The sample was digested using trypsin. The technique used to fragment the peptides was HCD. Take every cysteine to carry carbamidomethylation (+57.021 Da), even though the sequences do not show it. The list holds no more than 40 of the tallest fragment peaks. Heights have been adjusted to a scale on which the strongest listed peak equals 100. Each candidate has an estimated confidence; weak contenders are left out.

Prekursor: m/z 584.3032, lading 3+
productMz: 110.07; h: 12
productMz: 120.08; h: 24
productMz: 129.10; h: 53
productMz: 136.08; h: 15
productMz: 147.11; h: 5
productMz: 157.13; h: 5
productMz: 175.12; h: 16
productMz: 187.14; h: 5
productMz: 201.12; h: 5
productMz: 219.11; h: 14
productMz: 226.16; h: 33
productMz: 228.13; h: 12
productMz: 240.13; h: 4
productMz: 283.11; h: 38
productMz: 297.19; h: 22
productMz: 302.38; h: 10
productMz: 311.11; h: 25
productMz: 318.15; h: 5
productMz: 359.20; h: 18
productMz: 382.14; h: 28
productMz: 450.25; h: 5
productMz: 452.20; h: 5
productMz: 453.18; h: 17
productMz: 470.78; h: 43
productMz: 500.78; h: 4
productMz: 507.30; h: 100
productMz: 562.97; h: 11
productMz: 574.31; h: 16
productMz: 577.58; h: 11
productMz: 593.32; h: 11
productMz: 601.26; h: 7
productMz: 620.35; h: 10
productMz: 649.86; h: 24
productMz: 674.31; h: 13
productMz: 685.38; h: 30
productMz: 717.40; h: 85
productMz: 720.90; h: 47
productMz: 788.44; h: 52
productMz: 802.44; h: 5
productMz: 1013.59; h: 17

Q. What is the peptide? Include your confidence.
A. M[+15.9949]YAALGDPKAPGLGAFR
ID confidence: 0.99

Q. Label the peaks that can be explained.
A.
120.08 F immonium
136.08 Y immonium
175.12 y1
219.11 int(AF)
226.16 int(PK)
228.13 int(GLG)
283.11 a2
297.19 int(PKA)
311.11 b2
318.15 b3-CH4SO
359.20 y7²⁺
382.14 b3
450.25 y4
453.18 b4
507.30 y10²⁺
562.97 precursor-CH4SO³⁺
593.32 y12²⁺
620.35 y6
649.86 y13²⁺
674.31 b7-CH4SO
685.38 y14²⁺
717.40 y7
720.90 y15²⁺
788.44 y8
802.44 y16²⁺
1013.59 y10